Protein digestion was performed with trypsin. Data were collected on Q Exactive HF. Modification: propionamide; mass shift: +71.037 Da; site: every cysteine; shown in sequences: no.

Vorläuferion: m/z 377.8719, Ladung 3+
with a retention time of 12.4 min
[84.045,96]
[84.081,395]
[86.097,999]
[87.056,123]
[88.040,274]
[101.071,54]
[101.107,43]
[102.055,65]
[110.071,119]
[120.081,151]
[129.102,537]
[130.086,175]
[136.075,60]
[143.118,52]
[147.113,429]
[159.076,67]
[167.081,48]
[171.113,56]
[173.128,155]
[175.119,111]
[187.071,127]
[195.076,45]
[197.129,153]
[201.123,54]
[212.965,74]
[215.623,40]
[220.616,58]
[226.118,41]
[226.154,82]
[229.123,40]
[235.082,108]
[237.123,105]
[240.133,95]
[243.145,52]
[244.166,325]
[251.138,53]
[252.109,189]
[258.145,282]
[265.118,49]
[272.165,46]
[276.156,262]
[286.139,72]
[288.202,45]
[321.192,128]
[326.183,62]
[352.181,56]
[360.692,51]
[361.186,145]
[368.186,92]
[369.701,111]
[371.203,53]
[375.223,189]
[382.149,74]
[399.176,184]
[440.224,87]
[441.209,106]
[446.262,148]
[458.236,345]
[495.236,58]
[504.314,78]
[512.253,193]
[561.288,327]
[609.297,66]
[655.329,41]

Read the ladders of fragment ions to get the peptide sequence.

The uncharged mass of the precursor at m/z 377.8719 (3+) is 1130.594 Da.

Here is the y series, read from the C-terminus and starting from water plus a proton (19.018):
y1 147.113: +128.095 = K
y2 276.156: +129.043 = E
y3 375.223: +99.067 = V
y4 446.262: +71.039 = A
y5 561.288: +115.026 = D
Between the last y ion and the whole peptide (MH+): 570.31 = a gap of unknown composition

Series: b; read from: N-terminus; start: a proton (1.007):
b2 243.145: +242.138 = a gap consistent with E + L/I, or K + N
b3 371.203: +128.058 = Q
b4 458.236: +87.033 = S

The complement of y 561.288 lies 113.08 from b 458.236: L/I

Partial sequence: [242.138]QSLDAVEK. L stands for leucine or isoleucine, which have the same mass.

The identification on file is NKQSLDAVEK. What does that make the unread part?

- NK: calculated 242.138, observed 242.138
The peptide's calculated mass is 1130.593 Da.

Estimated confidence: firm
Peak assignments:
147.113 → y1
276.156 → y2
375.223 → y3
446.262 → y4
561.288 → y5
243.145 → b2
371.203 → b3
458.236 → b4
129.102 → y1-18
130.086 → y1-17
258.145 → y2-18
226.118 → b2-17
440.224 → b4-18
441.209 → b4-17
220.616 → b4-18^2
87.056 → a1
143.118 → int AV-28
159.076 → int DA-28
171.113 → int AV
173.128 → int SL-28
187.071 → int DA
201.123 → int SL
286.139 → int DAV
84.045 → imm(E-18)
84.081 → imm(K-17)
86.097 → imm(L/I)
88.040 → imm(D)
101.071 → imm(Q)
101.107 → imm(K)
102.055 → imm(E)